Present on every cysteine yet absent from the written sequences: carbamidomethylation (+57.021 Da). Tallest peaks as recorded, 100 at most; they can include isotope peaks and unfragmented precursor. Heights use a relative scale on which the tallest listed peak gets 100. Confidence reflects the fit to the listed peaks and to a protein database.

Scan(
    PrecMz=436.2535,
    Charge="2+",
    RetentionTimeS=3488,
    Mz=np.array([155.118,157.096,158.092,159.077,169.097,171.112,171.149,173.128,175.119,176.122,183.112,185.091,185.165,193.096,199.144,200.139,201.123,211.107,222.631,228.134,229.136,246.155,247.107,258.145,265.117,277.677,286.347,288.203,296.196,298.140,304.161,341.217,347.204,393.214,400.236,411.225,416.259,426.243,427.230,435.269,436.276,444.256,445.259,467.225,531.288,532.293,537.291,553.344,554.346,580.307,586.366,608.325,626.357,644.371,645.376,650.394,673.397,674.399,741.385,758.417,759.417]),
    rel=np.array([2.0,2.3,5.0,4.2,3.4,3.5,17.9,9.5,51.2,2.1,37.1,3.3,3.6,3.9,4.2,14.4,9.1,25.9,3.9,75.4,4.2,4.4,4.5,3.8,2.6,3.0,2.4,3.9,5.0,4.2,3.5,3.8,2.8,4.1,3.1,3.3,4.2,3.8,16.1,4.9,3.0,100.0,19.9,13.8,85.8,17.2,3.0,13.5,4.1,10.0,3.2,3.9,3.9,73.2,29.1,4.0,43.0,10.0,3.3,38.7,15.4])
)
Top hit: LNLSPTAR (confident, 99%)
Theoretical neutral mass: 870.4923 Da
Mass error: +0.2 ppm
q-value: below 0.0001
Species: Pseudomonas aeruginosa
Observed mass: 870.492 Da
Residues whose order the peaks leave open: none
Labelled peaks: internal-SP-CO (157.10); y1-NH3 (158.09); internal-LS-CO (173.13); y1 (175.12); y1 13C (176.12); internal-LS-H2O (183.11); internal-SP (185.09); a2 (200.14); internal-LS (201.12); b2-NH3 (211.11); y4++ (222.63); b2 (228.13); b2 13C (229.14); y2 (246.16); b3 (341.22); y3 (347.20); b4-NH3 (411.23); y4-H2O (426.24); y4-NH3 (427.23); y4 (444.26); y4 13C (445.26); y5 (531.29); y5 13C (532.29); b6 (626.36); y6 (644.37); y6 13C (645.38); y7-NH3 (741.39); y7 (758.42); y7 13C (759.42)

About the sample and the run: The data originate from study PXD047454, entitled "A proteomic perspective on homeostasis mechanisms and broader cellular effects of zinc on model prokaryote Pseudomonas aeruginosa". The biological source of the sample is Pseudomonas aeruginosa PAO1. Proteomic study of how zinc availability affects Pseudomonas aeruginosa, comparing cultures grown in M9 minimal medium with or without 14.2 µM added Zn2+. Strain MPAO1 and a cntM knockout unable to make the zinc-complexing metabolite pseudopaline were used, with biological triplicates analysed by both DDA and DIA. The sample: material: cells; medium: M9 minimal medium; time: 16 h (mid-log phase). The digesting enzyme was trypsin. MS instrument: Q Exactive.